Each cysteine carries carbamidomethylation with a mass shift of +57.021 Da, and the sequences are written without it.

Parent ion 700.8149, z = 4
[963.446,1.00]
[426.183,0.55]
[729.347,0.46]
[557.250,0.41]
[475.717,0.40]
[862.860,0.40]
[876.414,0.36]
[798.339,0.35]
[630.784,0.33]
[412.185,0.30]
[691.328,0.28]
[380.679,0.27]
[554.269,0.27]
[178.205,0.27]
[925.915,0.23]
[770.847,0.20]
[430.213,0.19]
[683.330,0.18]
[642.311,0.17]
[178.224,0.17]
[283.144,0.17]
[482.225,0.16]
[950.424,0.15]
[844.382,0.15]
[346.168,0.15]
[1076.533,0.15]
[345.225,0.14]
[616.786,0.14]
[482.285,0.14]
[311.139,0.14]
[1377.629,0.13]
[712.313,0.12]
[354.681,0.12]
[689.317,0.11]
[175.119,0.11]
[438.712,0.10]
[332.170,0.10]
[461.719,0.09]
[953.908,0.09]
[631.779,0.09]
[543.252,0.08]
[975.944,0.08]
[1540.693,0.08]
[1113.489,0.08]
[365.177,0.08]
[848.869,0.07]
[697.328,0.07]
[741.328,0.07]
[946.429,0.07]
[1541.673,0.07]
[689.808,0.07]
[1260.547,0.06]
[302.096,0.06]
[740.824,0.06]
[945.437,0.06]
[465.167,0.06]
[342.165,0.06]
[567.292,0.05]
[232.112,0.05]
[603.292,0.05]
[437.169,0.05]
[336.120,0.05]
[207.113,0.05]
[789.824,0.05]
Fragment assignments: 175.12: y1 +R | 345.23: y3 +GI | 482.29: y4 +H | 642.31: y5 +C | 729.35: y6 +S | 365.18: y6++ | 876.41: y7 +F | 438.71: y7++ | 963.45: y8 +S | 482.23: y8++ | 1076.53: y9 +I | 603.29: y10++ +E | 1377.63: y12 +GD | 689.32: y12++ | 1540.69: y13 +Y | 770.85: y13++ | 844.38: y14++ +F | 925.92: y15++ +Y | 554.27: b5 | 691.33: b6 +H | 346.17: b6++ | 426.18: b7++ +C | 950.42: b8 +V | 475.72: b8++ | 1113.49: b9 +Y | 557.25: b9++ | 630.78: b10++ +F | 712.31: b11++ +Y | 740.82: b12++ +G | 798.34: b13++ +D | 862.86: b14++ +E | 945.44: y8-H2O | 946.43: y8-NH3 | 789.82: b13-NH3++ | 953.91: b16-H2O++ | 283.14: int(YF-CO) | 311.14: int(YF) | 336.12: int(YGD) | 741.33: b12++ iso1
Candidates:
1. NRPAN[Deamidated]HCVYFYGDEISFSCHGIR - 60%
2. N[Deamidated]RPANHCVYFYGDEISFSCHGIR - 40%
Precursor neutral mass: 2799.230 Da

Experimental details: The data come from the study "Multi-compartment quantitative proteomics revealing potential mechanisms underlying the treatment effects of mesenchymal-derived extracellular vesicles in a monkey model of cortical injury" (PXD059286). Sample source (organism): Macaca mulatta. Recorded for this sample: material: depleted plasma; health: cortical injury of primary motor cortex; time: 14 days after injury (before second infusion). Peptides were produced with trypsin as the protease. Mass spectrometer Orbitrap Fusion Lumos, fragmentation HCD.